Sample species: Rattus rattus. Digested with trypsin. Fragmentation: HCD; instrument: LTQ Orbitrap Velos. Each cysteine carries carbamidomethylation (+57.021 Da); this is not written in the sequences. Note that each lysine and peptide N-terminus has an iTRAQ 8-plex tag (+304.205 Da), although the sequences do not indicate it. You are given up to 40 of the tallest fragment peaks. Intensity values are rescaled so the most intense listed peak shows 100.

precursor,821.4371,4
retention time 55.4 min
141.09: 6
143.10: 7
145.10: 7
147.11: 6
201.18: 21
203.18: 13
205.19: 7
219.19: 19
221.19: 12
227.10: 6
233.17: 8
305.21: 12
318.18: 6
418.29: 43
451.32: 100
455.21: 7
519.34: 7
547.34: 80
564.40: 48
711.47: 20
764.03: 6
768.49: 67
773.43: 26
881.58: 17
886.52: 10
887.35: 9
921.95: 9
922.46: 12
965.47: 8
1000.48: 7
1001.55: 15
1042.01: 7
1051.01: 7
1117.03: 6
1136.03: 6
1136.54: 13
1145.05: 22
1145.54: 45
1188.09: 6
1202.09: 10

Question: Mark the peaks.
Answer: y1 +K = 451.32, y2 +I = 564.40, y3 +F = 711.47, y4 +G = 768.49, y5 +I = 881.58, b1 +I = 418.29, b2 +E = 547.34, b4 +PE = 773.43, b5 +L = 886.52, b6 +D = 1001.55, b15^2 = 921.95, b16^2 +S = 965.47, b20^2 = 1145.05, b20-H2O^2 = 1136.03, b20-NH3^2 = 1136.54, a2 = 519.34, EP internal = 227.10, IGF internal = 318.18, PELD internal = 455.21, cleaved tag = 305.21, b15^2 iso1 = 922.46, b20^2 iso1 = 1145.54

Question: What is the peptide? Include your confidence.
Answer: IEPELDGSSAVTSHDSSTNGLIGFIK [0.99]

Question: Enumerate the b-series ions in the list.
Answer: b1, b2, b4, b5, b6, b15, b16 and b20.

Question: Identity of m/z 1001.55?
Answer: That's b6 at m/z 1001.55, in other words the first 6 residues (IEPELD), charge 1+.

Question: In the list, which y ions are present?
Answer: y1, y2, y3, y4 and y5.